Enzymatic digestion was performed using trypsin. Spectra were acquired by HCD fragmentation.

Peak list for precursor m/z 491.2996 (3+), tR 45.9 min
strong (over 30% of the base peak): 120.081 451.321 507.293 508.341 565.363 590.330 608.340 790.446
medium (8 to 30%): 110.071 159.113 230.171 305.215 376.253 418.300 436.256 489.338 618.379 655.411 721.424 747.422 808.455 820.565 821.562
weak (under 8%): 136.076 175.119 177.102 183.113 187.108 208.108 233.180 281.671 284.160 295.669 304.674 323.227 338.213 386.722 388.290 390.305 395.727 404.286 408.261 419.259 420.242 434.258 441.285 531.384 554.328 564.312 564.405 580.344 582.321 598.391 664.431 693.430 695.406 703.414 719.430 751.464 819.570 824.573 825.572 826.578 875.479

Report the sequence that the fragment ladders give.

The precursor is at m/z 491.2996, its charge is 3+, and its neutral mass is 1470.877 Da.

y ions read from the C-terminal end; the starting point is water plus a proton (19.018):
y1 451.321: +432.303 = K(+304.21)
y2 508.341: +57.020 = G
y3 565.363: +57.022 = G
y4 664.431: +99.068 = V
y5 751.464: +87.033 = S
Last y ion to MH+: 720.42 = a stretch of undetermined residues

b-ion ladder, read starting at the N-terminus, from a single proton (1.007):
b1 436.256: +435.249 = M with the terminal +304.21
b2 507.293: +71.037 = A
b3 608.340: +101.047 = T
b4 721.424: +113.084 = L/I
b5 808.455: +87.031 = S

The sequence assigned to this spectrum is [TMTpro]-MATLSVGGK[TMTpro], and its computed mass is 1470.873 Da. Telling L from I takes more than these masses.

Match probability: 0.99
Fragment annotation:
159.11 → SV-CO internal
187.11 → SV internal
305.22 → cleaved tag
408.26 → a1
436.26 → b1
451.32 → y1
507.29 → b2
508.34 → y2
565.36 → y3
580.34 → a3
590.33 → b3-H2O
608.34 → b3
664.43 → y4
693.43 → a4
703.41 → b4-H2O
721.42 → b4
751.46 → y5
790.45 → b5-H2O
808.46 → b5